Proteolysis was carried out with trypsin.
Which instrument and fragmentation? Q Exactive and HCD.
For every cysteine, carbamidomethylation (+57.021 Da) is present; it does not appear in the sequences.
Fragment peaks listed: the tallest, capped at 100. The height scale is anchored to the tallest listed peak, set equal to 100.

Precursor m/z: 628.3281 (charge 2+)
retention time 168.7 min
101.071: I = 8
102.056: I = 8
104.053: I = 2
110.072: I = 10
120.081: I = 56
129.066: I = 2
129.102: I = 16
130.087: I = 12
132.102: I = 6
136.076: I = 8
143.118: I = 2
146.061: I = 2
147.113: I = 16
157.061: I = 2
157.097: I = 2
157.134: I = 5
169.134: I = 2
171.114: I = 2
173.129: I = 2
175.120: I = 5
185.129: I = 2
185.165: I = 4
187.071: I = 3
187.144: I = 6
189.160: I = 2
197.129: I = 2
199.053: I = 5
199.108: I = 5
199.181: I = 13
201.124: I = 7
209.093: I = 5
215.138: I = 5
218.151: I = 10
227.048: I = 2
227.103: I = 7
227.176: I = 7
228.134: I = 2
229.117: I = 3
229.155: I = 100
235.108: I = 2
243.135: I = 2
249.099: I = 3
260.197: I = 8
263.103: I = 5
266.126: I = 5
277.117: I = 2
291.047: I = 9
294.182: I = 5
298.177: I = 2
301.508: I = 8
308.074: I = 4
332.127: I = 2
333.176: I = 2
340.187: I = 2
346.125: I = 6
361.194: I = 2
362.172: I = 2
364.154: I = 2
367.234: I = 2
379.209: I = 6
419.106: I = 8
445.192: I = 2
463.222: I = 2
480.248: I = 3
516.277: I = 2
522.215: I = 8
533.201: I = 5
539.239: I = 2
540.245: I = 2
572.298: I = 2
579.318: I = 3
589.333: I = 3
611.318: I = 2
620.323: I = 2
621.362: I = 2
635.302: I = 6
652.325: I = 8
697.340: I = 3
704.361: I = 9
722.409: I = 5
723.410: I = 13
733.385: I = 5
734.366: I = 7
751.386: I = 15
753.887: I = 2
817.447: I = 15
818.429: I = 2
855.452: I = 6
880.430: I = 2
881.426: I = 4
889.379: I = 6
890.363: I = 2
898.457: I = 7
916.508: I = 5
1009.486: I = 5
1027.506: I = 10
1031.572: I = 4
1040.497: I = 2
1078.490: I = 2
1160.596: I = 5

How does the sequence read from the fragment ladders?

Precursor (2+) at m/z 628.3281: neutral mass 1254.642 Da.

For the b series, read from the N-terminus and start from a proton (1.007):
b2 266.126: +265.119 = a gap (could be H + Q, in either order)
b3 379.209: +113.083 = L/I
b4 539.239: +160.030 = C(+57.02)
b5 652.325: +113.086 = L/I
b6 751.386: +99.061 = V
b7 898.457: +147.071 = F
b8 1027.506: +129.049 = E
Spacing between the final b ion and MH+ minus water: 210.13 = a gap (could be L/I + P, in either order)

So far the sequence reads {265.119}LCLVFE{210.13}, with masses in place of the unread parts. L = Leu or Ile.

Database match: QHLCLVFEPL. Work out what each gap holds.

Gap 265.119 -> QH (265.117)
Gap 210.13 -> PL (210.137)
Total: 1254.643 Da calculated, 1254.642 Da from the precursor.

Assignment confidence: 99%
Marked peaks:
| m/z | ion |
|---|---|
| 101.071 | a1 |
| 102.056 | Imm-E |
| 110.072 | Imm-H |
| 120.081 | Imm-F |
| 132.102 | y1 |
| 199.108 | int EP-CO |
| 209.093 | int EP-H2O |
| 227.103 | int EP |
| 229.155 | y2 |
| 249.099 | b2-NH3 |
| 266.126 | b2 |
| 277.117 | int FE |
| 340.187 | y3-H2O |
| 379.209 | b3 |
| 522.215 | b4-NH3 |
| 539.239 | b4 |
| 635.302 | b5-NH3 |
| 652.325 | b5 |
| 733.385 | b6-H2O |
| 734.366 | b6-NH3 |
| 751.386 | b6 |
| 881.426 | b7-NH3 |
| 898.457 | b7 |
| 1009.486 | b8-H2O |
| 1027.506 | b8 |